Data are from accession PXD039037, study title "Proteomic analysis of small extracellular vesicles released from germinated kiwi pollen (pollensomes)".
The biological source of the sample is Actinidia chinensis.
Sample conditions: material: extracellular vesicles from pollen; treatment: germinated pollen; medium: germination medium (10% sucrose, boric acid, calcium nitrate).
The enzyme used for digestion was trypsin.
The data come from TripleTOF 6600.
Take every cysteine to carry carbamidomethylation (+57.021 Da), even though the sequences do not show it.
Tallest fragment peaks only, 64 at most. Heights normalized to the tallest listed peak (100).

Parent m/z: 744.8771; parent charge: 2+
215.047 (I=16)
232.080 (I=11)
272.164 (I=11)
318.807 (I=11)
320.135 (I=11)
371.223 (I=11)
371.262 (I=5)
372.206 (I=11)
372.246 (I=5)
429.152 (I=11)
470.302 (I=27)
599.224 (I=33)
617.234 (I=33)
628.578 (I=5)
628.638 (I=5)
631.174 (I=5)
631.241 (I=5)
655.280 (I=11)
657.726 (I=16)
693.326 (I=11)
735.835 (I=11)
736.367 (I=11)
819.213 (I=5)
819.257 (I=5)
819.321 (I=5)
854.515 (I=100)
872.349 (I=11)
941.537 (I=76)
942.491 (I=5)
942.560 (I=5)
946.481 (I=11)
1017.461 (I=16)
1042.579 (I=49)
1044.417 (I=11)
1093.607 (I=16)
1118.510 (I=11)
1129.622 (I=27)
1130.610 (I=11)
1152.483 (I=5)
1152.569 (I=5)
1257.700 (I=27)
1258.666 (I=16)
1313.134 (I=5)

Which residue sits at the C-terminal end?
Arginine (R).

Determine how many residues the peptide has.
The peptide has 14 residues.

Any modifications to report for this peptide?
None to report.

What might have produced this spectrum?
ACQSTSPSTVVVPR
Confidence in the match: secure, 99%

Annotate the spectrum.
470.302 [y4], 854.515 [y8], 941.537 [y9], 1042.579 [y10], 1129.622 [y11], 1257.700 [y12], 819.321 [b8], 1118.510 [b11], 429.152 [b4-H2O], 617.234 [b6-H2O], 736.367 [prec-NH3^2]